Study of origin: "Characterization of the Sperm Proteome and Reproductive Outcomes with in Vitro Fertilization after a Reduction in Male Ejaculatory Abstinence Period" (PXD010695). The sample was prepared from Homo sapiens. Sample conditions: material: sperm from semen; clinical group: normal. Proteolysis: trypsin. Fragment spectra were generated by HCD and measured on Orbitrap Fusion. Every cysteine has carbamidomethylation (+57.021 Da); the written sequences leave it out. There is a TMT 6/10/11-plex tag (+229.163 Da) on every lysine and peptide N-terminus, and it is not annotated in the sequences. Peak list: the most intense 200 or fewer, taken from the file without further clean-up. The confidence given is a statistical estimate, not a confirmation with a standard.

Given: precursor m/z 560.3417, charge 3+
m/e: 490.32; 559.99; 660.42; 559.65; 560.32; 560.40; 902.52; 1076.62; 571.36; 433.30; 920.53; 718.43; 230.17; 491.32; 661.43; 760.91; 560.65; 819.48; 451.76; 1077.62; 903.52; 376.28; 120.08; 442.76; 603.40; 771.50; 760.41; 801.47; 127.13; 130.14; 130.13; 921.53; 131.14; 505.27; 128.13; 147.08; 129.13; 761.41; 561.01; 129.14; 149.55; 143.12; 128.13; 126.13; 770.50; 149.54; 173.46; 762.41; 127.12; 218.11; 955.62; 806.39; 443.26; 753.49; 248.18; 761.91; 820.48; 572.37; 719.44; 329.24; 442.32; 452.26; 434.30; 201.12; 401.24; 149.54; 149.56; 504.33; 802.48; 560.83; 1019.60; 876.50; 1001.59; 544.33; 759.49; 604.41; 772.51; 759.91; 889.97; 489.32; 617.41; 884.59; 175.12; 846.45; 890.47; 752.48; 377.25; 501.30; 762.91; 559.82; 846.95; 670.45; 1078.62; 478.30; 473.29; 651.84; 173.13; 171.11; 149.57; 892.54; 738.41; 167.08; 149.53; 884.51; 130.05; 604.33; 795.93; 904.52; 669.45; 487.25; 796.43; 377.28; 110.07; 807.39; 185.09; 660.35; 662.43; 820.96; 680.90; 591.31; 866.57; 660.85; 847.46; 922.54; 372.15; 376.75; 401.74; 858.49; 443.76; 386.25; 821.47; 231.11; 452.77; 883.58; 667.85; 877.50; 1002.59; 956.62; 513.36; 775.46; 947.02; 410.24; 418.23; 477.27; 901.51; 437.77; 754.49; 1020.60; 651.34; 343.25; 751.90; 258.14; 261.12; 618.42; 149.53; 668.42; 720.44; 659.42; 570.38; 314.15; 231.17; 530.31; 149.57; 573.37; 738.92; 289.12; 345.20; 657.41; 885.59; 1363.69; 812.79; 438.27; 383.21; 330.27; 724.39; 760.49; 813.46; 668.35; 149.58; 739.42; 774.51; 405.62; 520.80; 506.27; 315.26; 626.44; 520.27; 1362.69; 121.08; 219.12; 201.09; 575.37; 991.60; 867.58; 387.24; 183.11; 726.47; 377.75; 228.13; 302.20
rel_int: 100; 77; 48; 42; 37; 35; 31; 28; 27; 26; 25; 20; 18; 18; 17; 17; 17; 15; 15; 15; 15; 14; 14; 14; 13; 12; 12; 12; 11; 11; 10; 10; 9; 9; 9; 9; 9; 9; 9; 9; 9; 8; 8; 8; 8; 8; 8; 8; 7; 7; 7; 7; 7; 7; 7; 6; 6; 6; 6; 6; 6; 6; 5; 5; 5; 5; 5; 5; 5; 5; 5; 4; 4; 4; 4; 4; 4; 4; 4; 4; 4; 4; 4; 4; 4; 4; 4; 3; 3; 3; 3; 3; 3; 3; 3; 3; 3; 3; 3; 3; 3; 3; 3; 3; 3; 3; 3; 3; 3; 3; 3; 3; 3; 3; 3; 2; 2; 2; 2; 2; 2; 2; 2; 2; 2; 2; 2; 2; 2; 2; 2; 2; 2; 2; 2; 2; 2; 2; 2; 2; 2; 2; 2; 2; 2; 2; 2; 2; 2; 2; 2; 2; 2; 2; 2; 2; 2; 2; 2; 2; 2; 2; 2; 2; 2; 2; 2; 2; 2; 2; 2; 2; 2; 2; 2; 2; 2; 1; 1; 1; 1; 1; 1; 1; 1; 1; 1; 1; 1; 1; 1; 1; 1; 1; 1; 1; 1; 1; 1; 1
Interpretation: VIEFTTVGIGGK
Estimated confidence: confident, 99%
Close rivals: none close
PTMs: only the fixed ones; Theoretical neutral mass: 1678.0071 Da; Precursor mass error: -2.3 ppm; Protein: Hydrocephalus-inducing protein homolog (HYDIN, Q4G0P3); Residues: 3983-3994; Neutral mass: 1678.003 Da; Order taken from the database: none
Peak labels:
  120.08 immonium F
  121.08 immonium F 13C
  126.13 reporter ion
  127.12 reporter ion
  127.13 reporter ion
  128.13 reporter ion
  128.13 reporter ion
  129.13 reporter ion
  129.14 reporter ion
  130.13 reporter ion
  130.14 reporter ion
  131.14 reporter ion
  143.12 GI-CO internal
  171.11 GI internal
  173.13 TV-CO internal
  183.11 TV-H2O internal
  201.12 TV internal
  228.13 GIG internal
  230.17 whole tag
  231.17 whole tag 13C
  258.14 TVG internal
  302.20 y4^2
  329.24 b1
  376.28 y1
  377.28 y1 13C
  433.30 y2
  434.30 y2 13C
  442.32 b2
  473.29 y3-NH3
  490.32 y3
  491.32 y3 13C
  571.36 b3
  572.37 b3 13C
  573.37 b3 13C2
  603.40 y4
  604.41 y4 13C
  660.42 y5
  661.43 y5 13C
  662.43 y5 13C2
  718.43 b4
  719.44 b4 13C
  720.44 b4 13C2
  759.49 y6
  760.49 y6 13C
  801.47 b5-H2O
  802.48 b5-H2O 13C
  819.48 b5
  820.48 b5 13C
  892.54 a6
  902.52 b6-H2O
  903.52 b6-H2O 13C
  904.52 b6-H2O 13C2
  920.53 b6
  921.53 b6 13C
  922.54 b6 13C2
  991.60 a7
  1001.59 b7-H2O
  1002.59 b7-H2O 13C
  1019.60 b7
  1020.60 b7 13C
  1076.62 b8
  1077.62 b8 13C
  1078.62 b8 13C2